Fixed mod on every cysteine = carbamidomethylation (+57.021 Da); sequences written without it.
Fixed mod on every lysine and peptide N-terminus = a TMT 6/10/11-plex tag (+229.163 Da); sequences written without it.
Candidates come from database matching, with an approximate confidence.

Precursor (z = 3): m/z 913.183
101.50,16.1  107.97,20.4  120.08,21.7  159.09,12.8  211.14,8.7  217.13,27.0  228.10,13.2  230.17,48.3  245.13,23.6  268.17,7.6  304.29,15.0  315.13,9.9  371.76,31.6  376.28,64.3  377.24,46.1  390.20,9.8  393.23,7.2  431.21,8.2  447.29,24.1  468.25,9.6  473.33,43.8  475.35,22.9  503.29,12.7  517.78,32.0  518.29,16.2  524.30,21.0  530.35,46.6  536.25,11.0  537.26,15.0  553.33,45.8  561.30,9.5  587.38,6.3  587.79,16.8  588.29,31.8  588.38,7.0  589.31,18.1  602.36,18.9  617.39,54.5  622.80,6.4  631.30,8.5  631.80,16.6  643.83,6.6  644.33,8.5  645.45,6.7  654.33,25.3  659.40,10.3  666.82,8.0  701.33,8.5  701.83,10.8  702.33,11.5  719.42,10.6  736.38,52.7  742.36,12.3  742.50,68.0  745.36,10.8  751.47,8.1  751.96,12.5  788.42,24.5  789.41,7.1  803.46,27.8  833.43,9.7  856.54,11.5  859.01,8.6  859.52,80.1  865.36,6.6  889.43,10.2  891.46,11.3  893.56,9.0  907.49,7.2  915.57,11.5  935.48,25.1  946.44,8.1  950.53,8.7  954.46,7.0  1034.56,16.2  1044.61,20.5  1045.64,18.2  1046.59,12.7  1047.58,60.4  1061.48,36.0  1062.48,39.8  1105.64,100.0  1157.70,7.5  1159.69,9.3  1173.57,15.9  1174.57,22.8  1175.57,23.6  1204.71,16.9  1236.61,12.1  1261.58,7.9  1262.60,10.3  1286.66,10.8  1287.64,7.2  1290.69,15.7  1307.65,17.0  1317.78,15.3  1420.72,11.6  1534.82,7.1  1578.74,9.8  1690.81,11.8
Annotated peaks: 120.08 F immonium | 230.17 whole tag | 376.28 y1 | 390.20 b1 | 447.29 y3++ | 503.29 b2 | 553.33 y5++ | 602.36 b3 | 659.40 y7++ | 751.47 y9++ | 751.96 y9++ M+1 | 788.42 b5 | 893.56 y3 | 907.49 parent-NH3+++ | 935.48 b6 | 1034.56 b7 | 1105.64 y5 | 1204.71 y6 | 1236.61 b9 | 1307.65 b10 | 1317.78 y7 | 1420.72 b11
Possible sequences:
1. CLVGEFVSDALLVPDKCK | 99%
Modified residues: only the fixed ones | Calculated mass: 2736.5163 Da | Explained intensity: 27% | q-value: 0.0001 | From protein: Amyloid-beta precursor protein (App, P08592) | Position in protein: 117-134 | Species: Rattus norvegicus | Observed mass: 2736.527 Da

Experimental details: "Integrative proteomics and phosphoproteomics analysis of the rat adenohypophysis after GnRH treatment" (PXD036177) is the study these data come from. Material from Rattus norvegicus was analysed. The proteins were cleaved with trypsin. Note that the data were acquired on Q Exactive HF with HCD fragmentation.